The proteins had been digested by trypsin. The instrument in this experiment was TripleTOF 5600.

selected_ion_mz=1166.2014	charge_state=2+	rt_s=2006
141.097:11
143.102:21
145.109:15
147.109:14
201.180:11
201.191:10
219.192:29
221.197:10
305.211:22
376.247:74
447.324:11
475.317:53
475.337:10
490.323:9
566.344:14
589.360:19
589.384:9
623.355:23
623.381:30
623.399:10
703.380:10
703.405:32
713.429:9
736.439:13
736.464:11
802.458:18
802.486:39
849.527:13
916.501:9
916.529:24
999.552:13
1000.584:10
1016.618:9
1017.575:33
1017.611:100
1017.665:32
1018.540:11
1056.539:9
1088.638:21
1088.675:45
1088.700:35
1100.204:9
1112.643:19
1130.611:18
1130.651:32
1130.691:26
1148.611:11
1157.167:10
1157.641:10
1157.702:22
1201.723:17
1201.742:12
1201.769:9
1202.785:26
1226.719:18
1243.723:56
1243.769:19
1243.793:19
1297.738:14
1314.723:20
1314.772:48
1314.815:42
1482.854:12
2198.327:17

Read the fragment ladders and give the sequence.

Taking the precursor at m/z 1166.2014 with its charge of 2+, we get a neutral mass of 2330.388 Da.

The y series is read from the C-terminus and starts from water plus a proton (19.018):
y2 566.344: +547.326 = a gap that could be D + K(+304.21)
y3 623.355: +57.011 = G
y4 736.439: +113.084 = L/I
y5 849.527: +113.088 = L/I
y7 1017.611: +168.084 = a gap that could be A + P
y9 1201.742: +184.131 = a gap that could be A + L/I
y10 1314.815: +113.073 = L/I
From the last y ion up to MH+: 1016.58 = a gap, not read here

b series, read from the N-terminus, beginning at a proton (1.007):
b1 376.247: +375.240 = A with the terminal +304.21
b2 475.317: +99.070 = V
b3 589.360: +114.043 = N
b4 703.405: +114.045 = N
b5 802.486: +99.081 = V
b6 916.529: +114.043 = N
b7 1017.575: +101.046 = T
b8 1130.651: +113.076 = L/I
b9 1243.723: +113.072 = L/I
b10 1314.772: +71.049 = A
b12 1482.854: +168.082 = a gap that could be A + P
b 2198.327: +715.473 = a gap, not read here
Step from the final b ion to the whole peptide (MH+ - H2O): 115.06 = D

Across the two ladders, b 2198.327 to the complement of y 566.344: 432.27 = K(+304.21)

Partial sequence: (itraq8)-AVNNVNTLLA[168.082 Da]LLGK(itraq8)D. Any L could be I.

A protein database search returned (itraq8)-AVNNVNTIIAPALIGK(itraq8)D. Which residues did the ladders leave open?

- PA: calculated 168.090, observed 168.082
Calculated mass 2330.378 Da; observed 2330.388 Da.

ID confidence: almost certain
Interpreted peaks: 1017.611 y_7, 376.247 b_1, 1243.723 b_9, 475.317 b_2, 1314.772 b_10, 1088.675 y_8, 1314.815 y_10, 802.486 b_5, 1017.575 b_7, 1130.651 b_8, 703.405 b_4, 916.529 b_6, 623.355 y_3, 305.211 intact tag, 1157.702 p-NH3^2, 589.360 b_3, 1112.643 b_8-H2O, 1226.719 b_9-NH3, 2198.327 b_16, 566.344 y_2, 1297.738 b_10-NH3, 849.527 y_5, 736.439 y_4, 999.552 b_7-H2O, 1201.742 y_9, 1482.854 b_12, 447.324 a_2, 1000.584 y_7-NH3